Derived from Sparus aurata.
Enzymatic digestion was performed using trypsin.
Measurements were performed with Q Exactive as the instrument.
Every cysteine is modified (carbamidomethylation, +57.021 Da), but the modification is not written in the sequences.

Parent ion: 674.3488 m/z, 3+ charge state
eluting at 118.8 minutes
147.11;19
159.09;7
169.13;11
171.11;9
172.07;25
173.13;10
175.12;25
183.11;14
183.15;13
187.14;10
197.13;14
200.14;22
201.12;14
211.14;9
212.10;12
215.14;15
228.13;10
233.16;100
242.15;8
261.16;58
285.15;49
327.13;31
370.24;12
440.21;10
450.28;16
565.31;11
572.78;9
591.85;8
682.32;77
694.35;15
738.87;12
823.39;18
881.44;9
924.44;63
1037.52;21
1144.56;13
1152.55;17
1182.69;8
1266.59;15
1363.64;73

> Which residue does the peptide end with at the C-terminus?
R = arginine.

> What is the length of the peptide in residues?
17 residues.

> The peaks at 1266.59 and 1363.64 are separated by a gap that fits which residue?
Observed difference: 97.05. Matching residue: proline (P). Residue mass: 97.05.

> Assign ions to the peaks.
m/z 175.12: y1
m/z 450.28: y3
m/z 565.31: y4
m/z 694.35: y5
m/z 823.39: y6
m/z 924.44: y7
m/z 1037.52: y8
m/z 1152.55: y9
m/z 1266.59: y10
m/z 1363.64: y11
m/z 682.32: y11²⁺
m/z 738.87: y12²⁺
m/z 261.16: b2
m/z 233.16: a2
m/z 171.11: int. IG
m/z 172.07: int. GN
m/z 183.15: int. LP-CO
m/z 187.14: int. IT-CO
m/z 197.13: int. IT-H2O
m/z 200.14: int. NL-CO
m/z 211.14: int. LP
m/z 212.10: int. PN
m/z 215.14: int. IT
m/z 228.13: int. NL
m/z 285.15: int. IGN
m/z 327.13: int. PND
m/z 440.21: int. LPND

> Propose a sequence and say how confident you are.
1) LFIGNLPNDITEEDFKR (confidence 99%)

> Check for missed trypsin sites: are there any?
Missed sites: 1, after K16.

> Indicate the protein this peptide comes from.
Splicing factor proline/glutamine-rich (sfpq, A0A671YVS8), residues 285 to 301.